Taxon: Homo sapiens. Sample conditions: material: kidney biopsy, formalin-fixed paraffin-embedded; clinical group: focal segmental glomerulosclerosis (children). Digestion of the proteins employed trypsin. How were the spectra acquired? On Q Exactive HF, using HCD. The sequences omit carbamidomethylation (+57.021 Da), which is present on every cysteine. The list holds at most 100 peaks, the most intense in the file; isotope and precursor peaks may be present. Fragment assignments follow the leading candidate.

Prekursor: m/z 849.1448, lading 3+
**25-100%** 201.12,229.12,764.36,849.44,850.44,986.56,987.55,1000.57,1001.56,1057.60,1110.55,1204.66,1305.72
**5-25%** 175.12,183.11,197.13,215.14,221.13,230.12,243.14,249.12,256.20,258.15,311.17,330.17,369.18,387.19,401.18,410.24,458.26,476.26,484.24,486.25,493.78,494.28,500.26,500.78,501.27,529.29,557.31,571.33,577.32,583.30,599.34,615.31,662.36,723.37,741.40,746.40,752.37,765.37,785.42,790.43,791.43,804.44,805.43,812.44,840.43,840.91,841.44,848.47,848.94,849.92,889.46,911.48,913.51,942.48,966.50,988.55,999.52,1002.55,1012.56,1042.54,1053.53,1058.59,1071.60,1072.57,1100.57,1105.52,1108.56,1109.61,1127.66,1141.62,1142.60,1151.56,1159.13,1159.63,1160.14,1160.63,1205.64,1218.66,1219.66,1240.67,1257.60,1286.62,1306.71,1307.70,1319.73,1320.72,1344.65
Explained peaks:
ion	m/z
a2+	201.12
b2+	229.12
b2+ isotope	230.12
b3+	330.17
b4-H2O+	369.18
b4+	387.19
internal P(+15.99)GMV	401.18
internal PVNV	410.24
y4-H2O+	458.26
y4+	476.26
b5+	486.25
y9++	493.78
y10++	529.29
y5+	577.32
b6+	599.34
b13-H2O++	662.36
y7+	790.43
y7+ isotope	791.43
y9+	986.56
b10+	1042.54
y10+	1057.60
y20-NH3++	1071.60
b11+	1141.62
y22++	1159.13
y22++ isotope	1159.63
y22++ 2nd isotope	1160.14
y11+	1204.66
y12+	1305.72
y12+ isotope	1306.71
Rank 1: VETGVLK(+14.02)P(+15.99)GMVVTFAPVNVTTEVK (0.70); else VETGVLK(+14.02)PGM(+15.99)VVTFAPVNVTTEVK (0.20)
The fragments leave the site open.
Neutral mass: 2544.413 Da